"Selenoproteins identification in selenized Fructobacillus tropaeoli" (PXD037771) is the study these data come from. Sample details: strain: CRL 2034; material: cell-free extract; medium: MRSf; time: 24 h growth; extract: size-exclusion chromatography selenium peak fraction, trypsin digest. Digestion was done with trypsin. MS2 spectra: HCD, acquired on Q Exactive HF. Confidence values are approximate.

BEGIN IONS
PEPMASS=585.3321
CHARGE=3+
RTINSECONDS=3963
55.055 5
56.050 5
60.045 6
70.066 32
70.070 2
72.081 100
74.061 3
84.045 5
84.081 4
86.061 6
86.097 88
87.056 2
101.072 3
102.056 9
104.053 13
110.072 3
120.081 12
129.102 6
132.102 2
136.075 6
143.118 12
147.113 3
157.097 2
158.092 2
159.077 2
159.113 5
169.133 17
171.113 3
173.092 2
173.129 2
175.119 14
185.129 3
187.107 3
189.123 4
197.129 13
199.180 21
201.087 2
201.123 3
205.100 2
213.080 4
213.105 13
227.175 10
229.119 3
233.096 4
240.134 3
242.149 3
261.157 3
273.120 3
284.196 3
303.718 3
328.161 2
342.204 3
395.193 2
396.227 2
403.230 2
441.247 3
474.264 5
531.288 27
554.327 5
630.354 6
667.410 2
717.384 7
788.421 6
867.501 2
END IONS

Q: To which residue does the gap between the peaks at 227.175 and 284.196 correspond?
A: Difference 57.021, in line with glycine (G) (residue mass 57.021).

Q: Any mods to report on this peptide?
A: No, none.

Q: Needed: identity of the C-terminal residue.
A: Residue: arginine (R).

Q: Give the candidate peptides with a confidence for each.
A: LLGAAGAIEAVASVGAIDR [99%]

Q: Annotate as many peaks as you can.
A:
* 175.119 = y1
* 403.230 = y3
* 474.264 = y4
* 531.288 = y5
* 630.354 = y6
* 717.384 = y7
* 788.421 = y8
* 227.175 = b2
* 284.196 = b3
* 554.327 = b7
* 667.410 = b8
* 867.501 = b10
* 158.092 = y1-NH3
* 273.120 = y2-NH3
* 199.180 = a2
* 129.102 = int(VG-CO)
* 143.118 = int(LG-CO)
* 157.097 = int(VG)
* 159.077 = int(AS)
* 159.113 = int(SV-CO)
* 171.113 = int(LG)
* 173.092 = int(EA-CO)
* 185.129 = int(AI)
* 187.107 = int(SV)
* 201.087 = int(EA)
* 201.123 = int(ID-CO)
* 229.119 = int(ID)
* 242.149 = int(LGA)
* 60.045 = immonium S
* 72.081 = immonium V
* 84.045 = immonium E-H2O
* 86.097 = immonium L/I
* 102.056 = immonium E

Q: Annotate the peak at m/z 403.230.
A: The peak at m/z 403.230 is y3: the last 3 residues (IDR), charge 1+.

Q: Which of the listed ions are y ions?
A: y1, y3, y4, y5, y6, y7 and y8.